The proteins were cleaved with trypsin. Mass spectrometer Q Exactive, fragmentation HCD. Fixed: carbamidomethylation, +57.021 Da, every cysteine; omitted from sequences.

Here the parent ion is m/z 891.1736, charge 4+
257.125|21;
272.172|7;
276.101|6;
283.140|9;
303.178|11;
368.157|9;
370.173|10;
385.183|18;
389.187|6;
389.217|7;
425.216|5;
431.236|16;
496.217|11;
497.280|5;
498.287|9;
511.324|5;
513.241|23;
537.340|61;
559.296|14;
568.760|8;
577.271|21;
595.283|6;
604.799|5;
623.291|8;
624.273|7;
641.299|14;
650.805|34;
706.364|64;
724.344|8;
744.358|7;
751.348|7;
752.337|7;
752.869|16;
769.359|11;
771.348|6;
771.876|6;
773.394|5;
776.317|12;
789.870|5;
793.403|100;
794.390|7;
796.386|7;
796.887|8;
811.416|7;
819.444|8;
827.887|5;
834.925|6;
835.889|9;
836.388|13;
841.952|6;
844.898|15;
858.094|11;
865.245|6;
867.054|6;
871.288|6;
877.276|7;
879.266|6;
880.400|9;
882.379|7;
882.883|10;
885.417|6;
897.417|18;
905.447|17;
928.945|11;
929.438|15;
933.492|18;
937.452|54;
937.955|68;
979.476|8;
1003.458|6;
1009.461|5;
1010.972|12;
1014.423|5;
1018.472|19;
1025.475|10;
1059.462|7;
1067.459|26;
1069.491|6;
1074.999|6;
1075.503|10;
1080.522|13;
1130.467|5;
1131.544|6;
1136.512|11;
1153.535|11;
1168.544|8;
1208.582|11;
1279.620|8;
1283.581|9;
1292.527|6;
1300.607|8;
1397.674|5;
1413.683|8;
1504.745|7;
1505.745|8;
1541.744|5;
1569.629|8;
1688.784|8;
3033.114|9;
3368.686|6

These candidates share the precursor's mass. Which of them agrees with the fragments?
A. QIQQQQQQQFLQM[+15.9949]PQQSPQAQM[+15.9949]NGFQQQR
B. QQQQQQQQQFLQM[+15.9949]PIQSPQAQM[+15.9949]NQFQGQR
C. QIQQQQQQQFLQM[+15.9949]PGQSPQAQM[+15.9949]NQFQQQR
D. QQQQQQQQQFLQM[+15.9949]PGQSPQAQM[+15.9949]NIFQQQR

The answer is D. Count of matched b and y ions: 5 for A, 17 for B, 5 for C and 29 for D.

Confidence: 99%
Peak identities: 257.125 is b2 | 276.101 is QM[+15.9949] internal | 283.140 is PGQ internal | 303.178 is y2 | 368.157 is b3-17 | 370.173 is PGQS internal | 385.183 is b3 | 389.187 is LQM[+15.9949] internal | 389.217 is QFL internal | 425.216 is PQAQ internal | 431.236 is y3 | 496.217 is b4-17 | 513.241 is b4 | 559.296 is y4 | 595.283 is PGQSPQ internal | 604.799 is y9^2 | 623.291 is b5-18 | 624.273 is b5-17 | 641.299 is b5 | 706.364 is y5 | 744.358 is y12-17^2 | 751.348 is b6-18 | 752.337 is b6-17 | 752.869 is y12^2 | 769.359 is b6 | 796.386 is y13^2 | 796.887 is y13^2 iso1 | 819.444 is y6 | 897.417 is b7 | 905.447 is y16-64^2 | 928.945 is y16-17^2 | 933.492 is y7 | 937.452 is y16^2 | 937.955 is y16^2 iso1 | 1010.972 is y17^2 | 1025.475 is b8 | 1074.999 is y18^2 | 1075.503 is y18^2 iso1 | 1080.522 is y8 | 1131.544 is y19^2 | 1136.512 is b9-17 | 1153.535 is b9 | 1208.582 is y9 | 1279.620 is y10 | 1283.581 is b10-17 | 1300.607 is b10 | 1413.683 is b11 | 1504.745 is y12 | 1505.745 is y12 iso1 | 1541.744 is b12 | 1688.784 is b13